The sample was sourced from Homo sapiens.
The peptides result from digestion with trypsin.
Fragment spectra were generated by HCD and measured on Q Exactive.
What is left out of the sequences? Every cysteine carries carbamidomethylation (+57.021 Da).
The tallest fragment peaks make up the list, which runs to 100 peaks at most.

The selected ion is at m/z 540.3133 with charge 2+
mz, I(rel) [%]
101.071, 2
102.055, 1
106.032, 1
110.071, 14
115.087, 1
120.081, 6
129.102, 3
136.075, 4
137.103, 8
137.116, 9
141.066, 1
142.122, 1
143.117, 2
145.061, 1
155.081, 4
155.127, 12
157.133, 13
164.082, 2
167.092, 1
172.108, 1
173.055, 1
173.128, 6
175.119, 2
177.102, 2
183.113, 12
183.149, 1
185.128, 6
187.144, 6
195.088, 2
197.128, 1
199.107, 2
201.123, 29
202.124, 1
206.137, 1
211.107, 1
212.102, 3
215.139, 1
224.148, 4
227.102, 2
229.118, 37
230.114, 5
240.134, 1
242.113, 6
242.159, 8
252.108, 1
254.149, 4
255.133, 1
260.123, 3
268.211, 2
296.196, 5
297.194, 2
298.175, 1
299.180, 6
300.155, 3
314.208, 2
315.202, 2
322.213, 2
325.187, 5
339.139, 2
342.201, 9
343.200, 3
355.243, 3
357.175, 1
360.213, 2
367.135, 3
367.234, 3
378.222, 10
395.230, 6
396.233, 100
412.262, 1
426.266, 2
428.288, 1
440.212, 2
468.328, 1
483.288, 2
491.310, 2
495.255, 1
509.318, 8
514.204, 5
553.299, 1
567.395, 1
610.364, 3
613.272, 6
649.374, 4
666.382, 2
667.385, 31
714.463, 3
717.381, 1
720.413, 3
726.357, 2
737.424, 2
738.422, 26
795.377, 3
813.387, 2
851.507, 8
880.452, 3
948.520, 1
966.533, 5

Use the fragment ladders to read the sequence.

Precursor m/z = 540.3133, charge = 2+, neutral mass = 1078.612 Da.

y ladder (C-terminus first), start = water + proton (19.018):
y1 155.127: +136.109 = K(+8.01)
y2 242.159: +87.032 = S
y3 299.180: +57.021 = G
y4 396.233: +97.053 = P
y5 509.318: +113.085 = L/I
y6 610.364: +101.046 = T
y7 667.385: +57.021 = G
y8 738.422: +71.037 = A
y9 851.507: +113.085 = L/I
y10 966.533: +115.026 = D
Interval from the last y ion to the full peptide (MH+): 113.09 = L/I

Take a proton (1.007) as the start and read the b series from the N-terminus:
b2 229.118: +228.111 = perhaps D + L/I, or E + V, or M + P (order unknown)
b3 342.201: +113.083 = L/I

So the match is LDLAGTLPGSK[+8.0142], and its mass works out to 1078.611 Da. Telling L from I takes more than these masses.

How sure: 99%
Identified fragments:
y1+ 155.127
y2+ 242.159
y3+ 299.180
y4+ 396.233
y5+ 509.318
y6+ 610.364
y7+ 667.385
y8+ 738.422
y9+ 851.507
y10+ 966.533
b2+ 229.118
b3+ 342.201
y1-H2O+ 137.116
y2-H2O+ 224.148
y4-H2O+ 378.222
y5-H2O+ 491.310
y7-H2O+ 649.374
y7-H2O++ 325.187
y8-H2O+ 720.413
y10-H2O+ 948.520
b2-H2O+ 211.107
b4-H2O+ 395.230
b6-H2O+ 553.299
b7-H2O+ 666.382
a2+ 201.123
a3+ 314.208
int. GS 145.061
int. PG 155.081
int. LA-CO 157.133
int. LA 185.128
int. TL-CO 187.144
int. TL-H2O 197.128
int. AGT-H2O 212.102
int. TL 215.139
int. AGT 230.114
int. PGS 242.113
int. DLA 300.155
int. DLAG 357.175
a2+ 13C 202.124